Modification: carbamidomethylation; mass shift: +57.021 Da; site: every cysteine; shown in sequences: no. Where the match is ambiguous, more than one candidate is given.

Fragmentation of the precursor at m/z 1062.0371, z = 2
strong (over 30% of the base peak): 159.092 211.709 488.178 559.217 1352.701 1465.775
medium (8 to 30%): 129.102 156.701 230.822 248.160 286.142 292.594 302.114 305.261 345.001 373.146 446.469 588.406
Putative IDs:
1) ADWDAVIDTNLTSLFNVTK - probable
Formula: C95H147N23O32
Calculated monoisotopic mass: 2122.0582 Da
Matched intensity: 67%
Bonds covered: 6 of 18
From protein: Acetoacetyl-CoA reductase (phaB, P14697)
Position in protein: 103-121
Taxon: Cupriavidus necator
Order taken from the database: A1-W3, D8-V17, T18-K19
Peak assignments:
- y1-H2O, 129.10
- W immonium, 159.09
- y2, 248.16
- int DAV, 286.14
- int DW, 302.11
- b3, 373.15
- b4, 488.18
- b5, 559.22
- y12, 1352.70
- y13, 1465.78

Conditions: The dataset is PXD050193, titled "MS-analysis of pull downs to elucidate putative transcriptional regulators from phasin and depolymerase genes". Organism of origin: Cupriavidus necator H16. Proteins were subjected to digestion with trypsin. Spectrometer: Q Exactive HF. Fragment peaks have been charge-reduced to 1+ wherever their charge could be determined.